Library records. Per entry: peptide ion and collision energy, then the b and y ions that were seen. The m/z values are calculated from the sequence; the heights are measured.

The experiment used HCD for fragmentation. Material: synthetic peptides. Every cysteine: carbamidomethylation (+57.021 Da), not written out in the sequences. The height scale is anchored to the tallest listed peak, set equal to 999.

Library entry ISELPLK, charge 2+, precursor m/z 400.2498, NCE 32
147.113 : 177 [y1+] / 201.123 : 87 [b2+] / 260.197 : 116 [y2+] / 330.166 : 84 [b3+] / 357.250 : 999 [y3+] / 443.250 : 5 [b4+] / 470.334 : 236 [y4+] / 540.303 : 19 [b5+] /
599.376 : 115 [y5+] / 686.408 : 778 [y6+]

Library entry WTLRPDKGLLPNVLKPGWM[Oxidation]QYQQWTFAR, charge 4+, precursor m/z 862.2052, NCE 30
175.119 : 124 [y1+] / 246.156 : 72 [y2+] / 288.134 : 147 [b2+] / 393.224 : 108 [y3+] / 477.761 : 86 [b8++] / 494.272 : 218 [y4+] / 534.303 : 300 [b9++] / 535.315 : 47 [b14+++] /
550.270 : 42 [y8++] / 557.319 : 213 [b4+] / 590.846 : 882 [b10++] / 610.365 : 28 [b16+++] / 639.372 : 104 [b11++] / 680.352 : 303 [y5+] / 691.398 : 52 [b18+++] / 696.393 : 61 [b12++] /
740.410 : 54 [b19+++] / 756.046 : 565 [y18+++] / 769.399 : 138 [b6+] / 783.096 : 54 [b20+++] / 793.740 : 87 [y19+++] / 802.470 : 53 [b14++] / 808.410 : 323 [y6+] / 837.451 : 88 [b21+++] /
866.517 : 101 [b15++] / 880.137 : 35 [b22+++] / 897.494 : 100 [b7+] / 921.941 : 155 [y14++] / 936.469 : 320 [y7+] / 954.516 : 62 [b8+] / 978.483 : 182 [y15++] / 1028.017 : 94 [y16++] /
1053.562 : 87 [y26+++] / 1067.600 : 227 [b9+] / 1085.039 : 143 [y17++] / 1099.532 : 161 [y8+] / 1133.565 : 999 [y18++] / 1180.684 : 527 [b10+] / 1190.107 : 50 [y19++] / 1227.591 : 90 [y9+] /
1714.779 : 156 [y13+]

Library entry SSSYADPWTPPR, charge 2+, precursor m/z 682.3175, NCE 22
175.071 : 52 [b2+] / 175.119 : 27 [y1+] / 262.103 : 35 [b3+] / 272.172 : 28 [y2+] / 369.224 : 999 [y3+] / 377.206 : 39 [y6++] / 425.167 : 43 [b4+] / 434.719 : 23 [y7++] /
470.272 : 107 [y4+] / 496.204 : 97 [b5+] / 551.769 : 40 [y9++] / 595.285 : 172 [y10++] / 611.231 : 256 [b6+] / 638.801 : 12 [y11++] / 656.352 : 34 [y5+] / 753.404 : 774 [y6+] /
868.431 : 395 [y7+] / 894.363 : 66 [b8+] / 939.468 : 318 [y8+] / 995.411 : 390 [b9+] / 1102.532 : 98 [y9+] / 1189.564 : 70 [y10+]

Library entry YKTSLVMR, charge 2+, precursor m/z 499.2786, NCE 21
175.119 : 36 [y1+] / 292.166 : 487 [b2+] / 306.159 : 24 [y2+] / 393.213 : 71 [b3+] / 405.228 : 40 [y3+] / 417.747 : 135 [y7++] / 480.245 : 15 [b4+] / 518.312 : 29 [y4+] /
593.329 : 29 [b5+] / 605.344 : 175 [y5+] / 692.398 : 17 [b6+] / 706.392 : 999 [y6+] / 823.438 : 13 [b7+] / 834.487 : 19 [y7+]

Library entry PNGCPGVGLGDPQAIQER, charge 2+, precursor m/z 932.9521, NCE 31
175.119 : 122 [y1+] / 212.103 : 127 [b2+] / 269.124 : 159 [b3+] / 429.155 : 363 [b4+] / 432.220 : 114 [y3+] / 545.304 : 66 [y4+] / 682.298 : 118 [b7+] / 718.878 : 310 [y14++] /
841.453 : 999 [y7+] / 956.480 : 81 [y8+] / 1013.501 : 212 [y9+] / 1024.452 : 123 [b11+] / 1126.585 : 71 [y10+] / 1183.607 : 494 [y11+] / 1282.675 : 76 [y12+] / 1436.749 : 556 [y14+] /
1653.801 : 56 [y16+]

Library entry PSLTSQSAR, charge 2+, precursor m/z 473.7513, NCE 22
175.119 : 127 [y1+] / 185.092 : 642 [b2+] / 298.176 : 290 [b3+] / 399.224 : 226 [b4+] / 548.279 : 517 [y5+] / 649.326 : 999 [y6+] / 762.410 : 882 [y7+] / 849.442 : 838 [y8+]

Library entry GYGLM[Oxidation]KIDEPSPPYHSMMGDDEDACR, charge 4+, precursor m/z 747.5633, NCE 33
175.119 : 262 [y1+] / 221.092 : 133 [b2+] / 278.114 : 117 [b3+] / 406.187 : 219 [y3+] / 521.214 : 190 [y4+] / 538.233 : 50 [b5+] / 594.229 : 43 [y15+++] / 650.256 : 140 [y5+] /
666.328 : 47 [b6+] / 712.255 : 98 [y12++] / 765.283 : 137 [y6+] / 842.313 : 135 [y14++] / 851.401 : 114 [b15++] / 890.840 : 999 [y15++] / 894.917 : 63 [b16++] / 934.356 : 72 [y16++] /
937.332 : 219 [y8+] / 960.437 : 471 [b17++] / 982.882 : 89 [y17++] / 1023.482 : 168 [b9+] / 1068.372 : 102 [y9+] / 1104.917 : 61 [y19++] / 1199.413 : 63 [y10+] / 1286.445 : 133 [y11+]

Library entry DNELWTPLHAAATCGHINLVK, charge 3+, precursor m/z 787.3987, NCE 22
147.113 : 19 [y1+] / 230.077 : 104 [b2+] / 359.120 : 342 [b3+] / 472.204 : 268 [b4+] / 521.279 : 11 [y9++] / 556.798 : 13 [y10++] / 627.835 : 12 [y12++] / 658.283 : 129 [b5+] /
696.364 : 20 [y13++] / 801.433 : 456 [y15++] / 851.956 : 698 [y16++] / 944.996 : 999 [y17++] / 1001.538 : 274 [y18++] / 1066.059 : 88 [y19++] / 1107.542 : 60 [b20++] / 1112.588 : 15 [y10+]